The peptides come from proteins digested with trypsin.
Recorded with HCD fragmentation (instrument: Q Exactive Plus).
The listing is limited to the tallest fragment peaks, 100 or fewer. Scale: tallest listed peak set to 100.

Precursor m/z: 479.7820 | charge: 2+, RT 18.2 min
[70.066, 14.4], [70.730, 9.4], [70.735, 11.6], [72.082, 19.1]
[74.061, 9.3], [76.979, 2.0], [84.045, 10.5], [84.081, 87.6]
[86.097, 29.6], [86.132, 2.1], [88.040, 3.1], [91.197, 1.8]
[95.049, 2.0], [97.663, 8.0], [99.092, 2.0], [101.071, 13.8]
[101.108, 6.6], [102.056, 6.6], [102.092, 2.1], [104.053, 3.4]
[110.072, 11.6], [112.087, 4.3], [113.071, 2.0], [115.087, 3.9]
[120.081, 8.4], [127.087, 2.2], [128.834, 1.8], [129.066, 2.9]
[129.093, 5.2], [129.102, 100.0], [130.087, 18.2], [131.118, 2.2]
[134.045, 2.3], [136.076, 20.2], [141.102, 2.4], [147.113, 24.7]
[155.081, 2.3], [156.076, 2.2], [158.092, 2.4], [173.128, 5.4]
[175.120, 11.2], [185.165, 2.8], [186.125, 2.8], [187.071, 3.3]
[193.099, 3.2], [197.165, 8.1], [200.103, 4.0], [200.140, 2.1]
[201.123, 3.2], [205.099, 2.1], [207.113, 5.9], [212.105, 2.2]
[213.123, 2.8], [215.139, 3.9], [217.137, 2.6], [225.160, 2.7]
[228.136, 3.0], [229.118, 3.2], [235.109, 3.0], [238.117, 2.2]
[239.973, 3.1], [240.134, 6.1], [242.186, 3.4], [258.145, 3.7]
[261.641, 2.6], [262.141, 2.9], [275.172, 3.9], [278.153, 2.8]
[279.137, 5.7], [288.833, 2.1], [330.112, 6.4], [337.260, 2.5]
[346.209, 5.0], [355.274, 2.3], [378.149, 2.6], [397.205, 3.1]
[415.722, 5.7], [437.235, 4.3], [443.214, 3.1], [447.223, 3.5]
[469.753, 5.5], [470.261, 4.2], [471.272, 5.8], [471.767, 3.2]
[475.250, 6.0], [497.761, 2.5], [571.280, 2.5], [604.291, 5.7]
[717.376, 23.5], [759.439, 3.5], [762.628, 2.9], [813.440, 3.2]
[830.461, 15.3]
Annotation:
* 147.113 = y1
* 275.172 = y2
* 346.209 = y3
* 475.250 = y4
* 604.291 = y5
* 717.376 = y6
* 830.461 = y7
* 242.186 = b2
* 355.274 = b3
* 129.102 = y1-18
* 130.087 = y1-17
* 258.145 = y2-17
* 813.440 = y7-17
* 225.160 = b2-17
* 337.260 = b3-18
* 101.108 = a1
* 471.272 = p-17^2
* 443.214 = LEEA internal
* 84.045 = Imm-E-18
* 84.081 = Imm-K-17
* 86.097 = Imm-L/I
* 101.071 = Imm-Q
* 102.056 = Imm-E
Matches:
1. KLLEEAQK (0.99)
Chemical formula: C42H75N11O14
Monoisotopic mass: 957.5495 Da
Intensity explained: 55%
Bond coverage: 7 of 7
Precursor neutral mass: 957.549 Da